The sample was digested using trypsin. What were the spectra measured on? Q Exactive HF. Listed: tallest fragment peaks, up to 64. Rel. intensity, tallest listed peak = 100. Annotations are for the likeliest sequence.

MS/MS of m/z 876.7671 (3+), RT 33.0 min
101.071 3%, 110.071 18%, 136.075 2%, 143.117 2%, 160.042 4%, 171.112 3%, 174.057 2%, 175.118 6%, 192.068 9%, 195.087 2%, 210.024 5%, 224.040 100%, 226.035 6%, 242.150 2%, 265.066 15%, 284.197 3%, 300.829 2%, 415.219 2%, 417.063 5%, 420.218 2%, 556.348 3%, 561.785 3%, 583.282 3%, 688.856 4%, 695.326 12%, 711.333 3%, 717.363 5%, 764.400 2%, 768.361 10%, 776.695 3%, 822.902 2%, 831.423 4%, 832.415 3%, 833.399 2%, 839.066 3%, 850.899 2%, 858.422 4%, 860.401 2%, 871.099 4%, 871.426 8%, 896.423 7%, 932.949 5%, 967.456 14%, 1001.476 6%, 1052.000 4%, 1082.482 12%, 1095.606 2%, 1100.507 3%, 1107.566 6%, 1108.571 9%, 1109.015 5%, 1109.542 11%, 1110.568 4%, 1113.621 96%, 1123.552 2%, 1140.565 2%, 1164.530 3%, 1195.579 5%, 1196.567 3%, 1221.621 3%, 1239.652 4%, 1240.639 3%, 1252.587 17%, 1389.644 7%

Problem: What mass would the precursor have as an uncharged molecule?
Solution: First m/z − 1.00728, then × 3: 2627.279 Da.

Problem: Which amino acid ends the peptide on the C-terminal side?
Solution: Arginine, i.e. R.

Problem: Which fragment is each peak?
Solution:
  175.118 y1+ +R
  420.218 y4+ +SSA
  583.282 y5+ +Y
  711.333 y6+ +Q
  768.361 y7+ +G
  896.423 y8+ +Q
  967.456 y9+ +A
  1082.482 y10+ +D
  1195.579 y11+ +L
  1252.587 y12+ +G
  1389.644 y13+ +H
  695.326 y13++
  932.949 y17++
  1001.476 y18++ +H
  1052.000 y19++ +T
  1109.015 y20++ +N
  839.066 y23+++ +GLQ
  171.112 b2+ +LG
  284.197 b3+ +L
  764.400 b7+
  1140.565 b10+ +FQT
  1239.652 b11+ +V
  688.856 b12++ +H
  717.363 b13++ +G
  831.423 b15++ +LD
  850.899 y16-NH3++
  1100.507 y20-NH3++
  1164.530 y21-NH3++
  1123.552 b10-NH3+
  561.785 b10-H2O++
  1221.621 b11-H2O+
  822.902 b15-NH3++
  858.422 b16-NH3++
  143.117 a2+
  871.099 precursor-NH3+++
  101.071 imm(Q)
  110.071 imm(H)
  136.075 imm(Y)
  871.426 precursor-NH3+++ isotope

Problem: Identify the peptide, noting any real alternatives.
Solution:
1) LGLQNTHFQTVHGLDAQGQYSSAR (99%)